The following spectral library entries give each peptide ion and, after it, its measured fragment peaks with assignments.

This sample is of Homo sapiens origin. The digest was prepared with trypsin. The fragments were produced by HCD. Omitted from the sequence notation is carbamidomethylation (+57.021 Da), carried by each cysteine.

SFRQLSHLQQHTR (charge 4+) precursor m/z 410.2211
120.081 274 (immonium F)
129.103 309
136.076 108
175.119 383 (y1)
207.113 926 (y3 2+)
223.156 268 (int. HL-CO)
225.099 473 (int. SH)
242.150 98 (int. QL)
246.140 105
251.151 253 (int. HL)
260.137 165 (b4 2+)
276.167 986 (y2)
294.170 191
301.494 108
302.682 728
307.166 256 (y7 3+)
338.183 186 (int. LSH)
385.211 102
391.208 340 (b3)
391.719 279 (y6 2+)
392.258 351
395.215 193 (y3-H2O)
401.714 427
401.964 105
405.719 736 (precursor-H2O 4+)
405.966 824 (precursor-NH3 4+)
406.217 999 (precursor-NH3 4+ isotope)
413.226 719 (y3)
414.726 312
428.726 260 (b7 2+)
445.569 152
451.242 213 (y7-H2O 2+)
451.735 193 (y7-NH3 2+)
460.246 861 (y7 2+)
462.590 111
462.918 96
463.252 307
468.593 223 (y11 3+)
473.267 205
485.768 95
491.272 189 (a4)
494.758 95 (y8-H2O 2+)
495.255 201 (y8-NH3 2+)
503.763 299 (y8 2+)
512.268 202
517.618 278 (y12 3+)
517.950 321 (y12 3+ isotope)
519.268 716 (b4)
521.267 277
521.795 331
524.259 106 (y4-NH3)
541.284 685 (y4)
549.291 311 (b9 2+)
557.809 104
604.356 195 (a5)
613.328 182 (b10 2+)
632.351 533 (b5)
652.311 354 (y5-NH3)
669.341 982 (y5)
691.392 184 (a6)
701.377 193 (b6-H2O)
719.383 558 (b6)
782.427 762 (y6)
856.446 177 (b7)
Match probability: 0.99

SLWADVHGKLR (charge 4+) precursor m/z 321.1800
110.072 161 (immonium H)
115.054 12
128.107 41
130.065 56
132.081 153
141.102 15
144.080 13
149.023 57
156.081 11
158.060 87
158.095 16 (y1-NH3)
159.079 11
159.092 258 (immonium W)
166.061 15
170.046 15
170.060 456
173.129 999 (a2)
175.119 75 (y1)
187.087 17
201.107 12
201.123 79 (b2)
208.953 12
209.139 12 (int. VH-CO)
210.951 13
213.102 47
220.110 12
230.129 13
237.135 66 (int. VH)
272.174 10
281.051 16
288.203 61 (y2)
305.693 76 (y5 2+)
338.114 24
355.226 53 (y6 2+)
355.527 11
356.122 50
373.152 11 (int. WAD)
412.741 16 (y7 2+)
416.298 24 (y3)
423.201 23 (int. ADVH)
448.262 92 (y8 2+)
451.267 13
454.259 12
473.320 364 (y4)
610.375 96 (y5)
849.087 11
Match probability: 0.90